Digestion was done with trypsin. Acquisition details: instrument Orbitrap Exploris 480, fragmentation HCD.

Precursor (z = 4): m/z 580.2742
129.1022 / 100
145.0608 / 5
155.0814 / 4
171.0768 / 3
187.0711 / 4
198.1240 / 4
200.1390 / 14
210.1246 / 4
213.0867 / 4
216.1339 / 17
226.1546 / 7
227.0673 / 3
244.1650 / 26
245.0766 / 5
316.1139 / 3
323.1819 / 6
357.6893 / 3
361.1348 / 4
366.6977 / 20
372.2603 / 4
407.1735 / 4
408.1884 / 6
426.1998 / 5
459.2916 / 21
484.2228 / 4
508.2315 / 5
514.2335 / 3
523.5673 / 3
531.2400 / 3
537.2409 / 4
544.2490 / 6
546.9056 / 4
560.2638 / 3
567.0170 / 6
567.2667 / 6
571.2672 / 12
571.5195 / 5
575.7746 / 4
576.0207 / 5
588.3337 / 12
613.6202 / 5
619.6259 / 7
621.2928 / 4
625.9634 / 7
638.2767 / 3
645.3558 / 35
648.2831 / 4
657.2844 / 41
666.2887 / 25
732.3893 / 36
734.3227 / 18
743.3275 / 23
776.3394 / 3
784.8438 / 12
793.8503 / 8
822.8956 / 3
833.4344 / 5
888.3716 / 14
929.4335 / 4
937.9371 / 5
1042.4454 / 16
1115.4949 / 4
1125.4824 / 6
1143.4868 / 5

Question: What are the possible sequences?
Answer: EDAKPDTSDRSEPGTSGESKPK, probability 99%

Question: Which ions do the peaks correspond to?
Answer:
244.17  y2
372.26  y3
459.29  y4
588.33  y5
645.36  y6
323.18  y6^2+
732.39  y7
366.70  y7^2+
833.43  y8
937.94  y18^2+
245.08  b2
316.11  b3
1115.49  b10
666.29  b12^2+
743.33  b14^2+
793.85  b15^2+
129.10  y1-18
226.15  y2-18
357.69  y7-18^2+
822.90  y16-18^2+
929.43  y18-17^2+
227.07  b2-18
426.20  b4-18
638.28  b6-18
657.28  b12-18^2+
734.32  b14-18^2+
784.84  b15-18^2+
575.77  precursor-18^4+
576.02  precursor-17^4+
145.06  internal-SG
155.08  internal-PG
187.07  internal-DA
198.12  internal-SK-18
200.14  internal-AK
213.09  internal-PD
216.13  internal-SK
361.13  internal-SGES

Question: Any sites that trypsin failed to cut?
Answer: The missed-cleavage count is 1, with no cut after R10.

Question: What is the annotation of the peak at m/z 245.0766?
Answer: That peak, m/z 245.0766, is b2: the first 2 residues (ED), charge 1+.